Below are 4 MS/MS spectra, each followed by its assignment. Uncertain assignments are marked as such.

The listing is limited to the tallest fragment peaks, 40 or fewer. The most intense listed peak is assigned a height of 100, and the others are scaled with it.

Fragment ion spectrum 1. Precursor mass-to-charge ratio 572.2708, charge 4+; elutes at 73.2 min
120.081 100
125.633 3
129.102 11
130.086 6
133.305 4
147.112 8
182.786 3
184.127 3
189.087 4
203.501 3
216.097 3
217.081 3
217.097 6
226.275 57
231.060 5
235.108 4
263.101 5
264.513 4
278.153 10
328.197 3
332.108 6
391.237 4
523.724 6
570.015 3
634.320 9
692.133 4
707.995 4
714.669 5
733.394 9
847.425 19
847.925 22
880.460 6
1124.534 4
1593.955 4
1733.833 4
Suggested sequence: FDDTNPSKEKDEFVENIMK 99%
Identified fragments: 120.081 Imm-F, 847.925 y14^2+i, 847.425 y14^2, 129.102 y1-18, 278.153 y2, 634.320 y5, 733.394 y6, 147.112 y1, 332.108 int(DDT), 880.460 y7, 130.086 y1-17, 231.060 int(DD), 263.101 b2, 235.108 a2, 1124.534 y9, 391.237 y3, 189.087 int(DT-28), 216.097 int(TN), 217.081 int(DT)

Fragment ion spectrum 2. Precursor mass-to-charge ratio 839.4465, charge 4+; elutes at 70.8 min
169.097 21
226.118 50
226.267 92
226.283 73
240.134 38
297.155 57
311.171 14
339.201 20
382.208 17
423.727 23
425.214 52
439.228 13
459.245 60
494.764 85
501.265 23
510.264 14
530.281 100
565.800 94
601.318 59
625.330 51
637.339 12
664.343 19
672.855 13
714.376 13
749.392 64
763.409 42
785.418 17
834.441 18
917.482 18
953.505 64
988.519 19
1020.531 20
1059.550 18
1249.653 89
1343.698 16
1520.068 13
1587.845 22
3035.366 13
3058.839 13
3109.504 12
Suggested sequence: APAGAAAPAAPAAAAAAAPQAQPAAVPQAPAAAAAPAADK 90%
Identified fragments: 1249.653 y14, 749.392 b10, 953.505 y11, 297.155 b4, 425.214 int(PQAQ), 625.330 y14^2, 226.118 int(PAG), 240.134 b3, 501.265 y5, 1587.845 y18, 169.097 b2, 339.201 int(PAAV), 988.519 b13, 917.482 b12, 1059.550 b14, 785.418 y9, 382.208 int(PAAAA), 1343.698 b18, 510.264 b7, 311.171 int(AAAP), 714.376 y8, 439.228 b6

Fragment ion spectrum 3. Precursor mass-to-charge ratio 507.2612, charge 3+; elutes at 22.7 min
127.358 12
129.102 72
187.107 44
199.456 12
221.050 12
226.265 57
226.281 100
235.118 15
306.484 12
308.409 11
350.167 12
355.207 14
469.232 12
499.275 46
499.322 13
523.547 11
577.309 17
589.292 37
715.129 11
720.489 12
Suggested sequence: DVKPHNVM[Oxidation]IDHAK 90%
Identified fragments: 129.102 y1-18, 187.107 a2, 589.292 y10^2, 577.309 b5, 355.207 y3, 469.232 b8^2

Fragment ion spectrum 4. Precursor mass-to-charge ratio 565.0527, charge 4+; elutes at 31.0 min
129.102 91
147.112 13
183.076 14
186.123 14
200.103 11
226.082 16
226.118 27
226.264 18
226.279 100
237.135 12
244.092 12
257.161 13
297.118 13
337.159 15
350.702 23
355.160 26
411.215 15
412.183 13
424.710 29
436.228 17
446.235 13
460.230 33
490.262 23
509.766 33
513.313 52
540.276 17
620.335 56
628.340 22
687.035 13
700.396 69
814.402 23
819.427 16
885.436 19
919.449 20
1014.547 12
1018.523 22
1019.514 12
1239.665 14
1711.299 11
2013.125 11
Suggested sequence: MRLVYAHFPININIENQGK 60%
Identified fragments: 129.102 y1-18, 620.335 y11^2, 509.766 b8^2, 1018.523 b8, 436.228 b7^2, 186.123 y2-18, 1239.665 y11, 446.235 y4, 147.112 y1

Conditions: The study covers Synechocystis sp. PCC 6803 and Chlamydomonas reinhardtii. Sample conditions: extract: co-immunoprecipitation eluate, in-gel trypsin digest. Digestion was done with trypsin. Fragmentation by HCD.